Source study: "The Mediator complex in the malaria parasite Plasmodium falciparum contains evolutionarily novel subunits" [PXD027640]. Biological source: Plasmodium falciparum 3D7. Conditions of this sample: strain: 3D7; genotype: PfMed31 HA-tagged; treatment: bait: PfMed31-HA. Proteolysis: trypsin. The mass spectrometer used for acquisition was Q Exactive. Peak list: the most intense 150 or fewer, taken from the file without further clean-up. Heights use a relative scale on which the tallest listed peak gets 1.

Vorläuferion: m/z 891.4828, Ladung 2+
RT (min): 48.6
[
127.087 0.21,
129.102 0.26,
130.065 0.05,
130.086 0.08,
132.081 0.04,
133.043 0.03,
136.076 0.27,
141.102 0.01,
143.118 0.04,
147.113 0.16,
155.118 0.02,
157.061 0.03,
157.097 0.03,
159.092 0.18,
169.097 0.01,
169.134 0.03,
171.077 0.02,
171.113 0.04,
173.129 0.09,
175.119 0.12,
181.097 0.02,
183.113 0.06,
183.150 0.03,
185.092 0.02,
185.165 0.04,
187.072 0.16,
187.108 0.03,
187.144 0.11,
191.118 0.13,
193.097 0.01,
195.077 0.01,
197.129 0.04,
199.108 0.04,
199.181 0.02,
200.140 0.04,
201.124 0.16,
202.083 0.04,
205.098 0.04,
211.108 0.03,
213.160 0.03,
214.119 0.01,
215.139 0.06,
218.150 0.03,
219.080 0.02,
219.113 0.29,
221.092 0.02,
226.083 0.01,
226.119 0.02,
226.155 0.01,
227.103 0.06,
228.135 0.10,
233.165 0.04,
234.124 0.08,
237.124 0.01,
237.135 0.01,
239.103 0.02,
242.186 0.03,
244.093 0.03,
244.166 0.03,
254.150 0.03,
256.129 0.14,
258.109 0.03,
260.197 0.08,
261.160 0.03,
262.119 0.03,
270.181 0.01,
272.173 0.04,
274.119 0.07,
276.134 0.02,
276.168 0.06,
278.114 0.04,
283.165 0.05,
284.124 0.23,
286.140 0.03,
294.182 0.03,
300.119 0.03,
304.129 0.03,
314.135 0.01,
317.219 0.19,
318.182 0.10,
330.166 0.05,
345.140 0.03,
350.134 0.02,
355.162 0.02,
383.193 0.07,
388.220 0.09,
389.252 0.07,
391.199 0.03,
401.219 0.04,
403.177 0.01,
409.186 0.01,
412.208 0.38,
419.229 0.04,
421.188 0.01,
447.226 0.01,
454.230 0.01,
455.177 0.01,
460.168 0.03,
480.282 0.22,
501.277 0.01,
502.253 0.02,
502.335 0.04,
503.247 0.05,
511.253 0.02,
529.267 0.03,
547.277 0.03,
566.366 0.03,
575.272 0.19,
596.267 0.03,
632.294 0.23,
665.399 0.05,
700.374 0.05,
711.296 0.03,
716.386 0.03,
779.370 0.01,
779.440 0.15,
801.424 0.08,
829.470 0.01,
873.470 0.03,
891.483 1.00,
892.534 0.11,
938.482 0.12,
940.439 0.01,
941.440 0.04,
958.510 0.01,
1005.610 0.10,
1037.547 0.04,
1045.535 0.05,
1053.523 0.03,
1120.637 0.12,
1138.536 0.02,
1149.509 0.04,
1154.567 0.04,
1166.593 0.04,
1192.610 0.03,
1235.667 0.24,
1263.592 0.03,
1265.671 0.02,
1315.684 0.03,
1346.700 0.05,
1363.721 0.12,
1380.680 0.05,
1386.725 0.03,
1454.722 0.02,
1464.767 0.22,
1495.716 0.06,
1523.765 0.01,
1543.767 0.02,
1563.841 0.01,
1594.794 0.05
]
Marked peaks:
136.076 Imm-Y
175.119 y1
191.118 a2
219.113 b2
276.168 y2
318.182 b3
345.140 internal-TQD
389.252 y3
391.199 internal-INY
401.219 b4-H2O
419.229 b4
460.168 internal-TQDD
502.335 y4
665.399 y5
779.440 y6
891.483 p^2+
1005.610 y8
1120.637 y9
1235.667 y10
1263.592 b11-NH3
1346.700 y11-NH3
1363.721 y11
1464.767 y12
1563.841 y13
Match: FAVTQDDLINYLLTR
Assignment confidence: 90%
Mods: none
Chemical formula: C81H128N20O25
Error: +8.5 ppm
Cleavages seen: 12 of 14
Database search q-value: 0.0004
Species: Plasmodium falciparum